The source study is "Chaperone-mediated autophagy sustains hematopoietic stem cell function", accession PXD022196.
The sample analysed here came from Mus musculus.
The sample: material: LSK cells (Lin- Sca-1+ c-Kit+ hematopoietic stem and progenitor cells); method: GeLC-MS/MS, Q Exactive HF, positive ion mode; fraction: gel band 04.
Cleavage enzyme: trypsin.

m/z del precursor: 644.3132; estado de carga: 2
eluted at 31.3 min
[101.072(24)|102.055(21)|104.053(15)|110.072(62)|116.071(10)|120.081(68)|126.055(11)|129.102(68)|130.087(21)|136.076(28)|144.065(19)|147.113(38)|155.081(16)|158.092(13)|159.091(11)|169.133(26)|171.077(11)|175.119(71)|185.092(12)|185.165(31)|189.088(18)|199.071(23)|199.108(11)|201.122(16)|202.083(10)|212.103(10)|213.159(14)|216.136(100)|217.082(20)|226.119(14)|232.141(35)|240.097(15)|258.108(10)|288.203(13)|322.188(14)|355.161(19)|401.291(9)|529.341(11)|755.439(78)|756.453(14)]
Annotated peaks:
- 175.12: y1 +R
- 288.20: y2 +L
- 401.29: y3 +L
- 529.34: y4 +Q
- 755.44: y6 +PE
- 217.08: b2 +DT
- 158.09: y1-NH3
- 199.07: b2-H2O
- 189.09: a2
- 355.16: int. PEQ
- 101.07: imm Q
- 102.06: imm E
ID: DTSNDPEQLLR
Confidence in the match: confident
Other possibilities: nothing close
Modified residues: none | Elemental formula: C52H86N16O22 | Precursor error: +1.2 ppm | Matched intensity: 31% | Bond coverage: 6 of 10 | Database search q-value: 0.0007 | Source protein: Ubiquitin thioesterase otulin (Otulin, Q3UCV8) | Protein positions: 264-274 | Neutral mass: 1286.612 Da | Order not shown by the fragments: D1-T2, S3-D5, P6-E7